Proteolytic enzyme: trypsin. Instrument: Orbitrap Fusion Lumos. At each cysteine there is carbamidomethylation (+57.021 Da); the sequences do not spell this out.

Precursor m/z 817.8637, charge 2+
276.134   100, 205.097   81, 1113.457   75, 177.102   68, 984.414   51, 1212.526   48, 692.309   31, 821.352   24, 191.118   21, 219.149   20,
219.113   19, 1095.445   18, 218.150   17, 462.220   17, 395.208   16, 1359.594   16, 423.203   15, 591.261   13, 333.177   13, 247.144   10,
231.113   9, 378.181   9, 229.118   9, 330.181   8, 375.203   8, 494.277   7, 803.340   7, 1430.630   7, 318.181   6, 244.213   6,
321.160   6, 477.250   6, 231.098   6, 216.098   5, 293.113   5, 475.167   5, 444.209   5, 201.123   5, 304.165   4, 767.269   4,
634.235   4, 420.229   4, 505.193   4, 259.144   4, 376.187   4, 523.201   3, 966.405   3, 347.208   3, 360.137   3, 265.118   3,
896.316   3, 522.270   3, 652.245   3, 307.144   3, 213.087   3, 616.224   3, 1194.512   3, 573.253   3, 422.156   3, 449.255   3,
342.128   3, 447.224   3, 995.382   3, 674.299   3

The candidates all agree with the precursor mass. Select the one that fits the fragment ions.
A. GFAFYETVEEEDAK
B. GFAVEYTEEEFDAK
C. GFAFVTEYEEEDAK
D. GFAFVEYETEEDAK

Answer: D

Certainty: confident, 99%
Matched peaks: 218.150 = y2+ +AK | 333.177 = y3+ +D | 462.220 = y4+ +E | 591.261 = y5+ +E | 692.309 = y6+ +T | 821.352 = y7+ +E | 984.414 = y8+ +Y | 1113.457 = y9+ +E | 1212.526 = y10+ +V | 1359.594 = y11+ +F | 1430.630 = y12+ +A | 205.097 = b2+ +GF | 276.134 = b3+ +A | 423.203 = b4+ +F | 522.270 = b5+ +V | 201.123 = y2-NH3+ | 444.209 = y4-H2O+ | 573.253 = y5-H2O+ | 674.299 = y6-H2O+ | 803.340 = y7-H2O+ | 966.405 = y8-H2O+ | 1095.445 = y9-H2O+ | 1194.512 = y10-H2O+ | 177.102 = a2+ | 395.208 = a4+ | 494.277 = a5+ | 191.118 = internal FA-CO | 213.087 = internal ET-H2O | 219.113 = internal FA | 219.149 = internal FV-CO | 229.118 = internal VE | 231.098 = internal ET | 247.144 = internal FV | 265.118 = internal EY-CO | 293.113 = internal EY | 318.181 = internal AFV | 342.128 = internal ETE-H2O | 360.137 = internal ETE | 376.187 = internal FVE | 422.156 = internal EYE | 447.224 = internal AFVE | 475.167 = internal TEED | 523.201 = internal EYET